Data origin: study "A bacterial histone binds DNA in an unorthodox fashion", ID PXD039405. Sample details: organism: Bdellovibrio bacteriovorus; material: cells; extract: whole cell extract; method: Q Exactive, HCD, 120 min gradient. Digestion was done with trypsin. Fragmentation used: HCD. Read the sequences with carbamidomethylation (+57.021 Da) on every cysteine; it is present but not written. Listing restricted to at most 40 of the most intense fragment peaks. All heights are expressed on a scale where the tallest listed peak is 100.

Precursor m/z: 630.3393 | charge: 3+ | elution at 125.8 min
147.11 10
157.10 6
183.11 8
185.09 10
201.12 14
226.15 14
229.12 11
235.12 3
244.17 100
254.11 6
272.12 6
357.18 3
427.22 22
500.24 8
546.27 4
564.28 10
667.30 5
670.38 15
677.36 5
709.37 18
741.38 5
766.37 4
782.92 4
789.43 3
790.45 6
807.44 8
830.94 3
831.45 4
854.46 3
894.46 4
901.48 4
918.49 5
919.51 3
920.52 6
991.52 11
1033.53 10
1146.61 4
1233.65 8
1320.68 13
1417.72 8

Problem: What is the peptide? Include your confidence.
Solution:
#1 LDPSSLDQLLHPTLDPK (secure)

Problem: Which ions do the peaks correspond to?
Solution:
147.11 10 y1
157.10 6 int(PS-CO)
183.11 8 ?
185.09 10 int(PS)
201.12 14 a2
226.15 14 y2-H2O
229.12 11 b2
235.12 3 int(HP)
244.17 100 y2
254.11 6 int(PSS-H2O)
272.12 6 int(PSS)
357.18 3 int(LDQ)
427.22 22 int(PTLD)
500.24 8 b5
546.27 4 ?
564.28 10 ?
667.30 5 ?
670.38 15 y6
677.36 5 ?
709.37 18 b13^2+
741.38 5 ?
766.37 4 ?
782.92 4 ?
789.43 3 ?
790.45 6 ?
807.44 8 y7
830.94 3 y15^2+
831.45 4 y15^2+ 13C
854.46 3 ?
894.46 4 ?
901.48 4 ?
918.49 5 ?
919.51 3 ?
920.52 6 y8
991.52 11 ?
1033.53 10 ?
1146.61 4 ?
1233.65 8 ?
1320.68 13 ?
1417.72 8 b13

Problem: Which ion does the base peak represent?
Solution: mz=244.17; ion=y2; description=the last 2 residues (PK), charge 1+

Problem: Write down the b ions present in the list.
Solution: b2, b5 and b13.

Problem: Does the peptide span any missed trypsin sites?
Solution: No missed sites.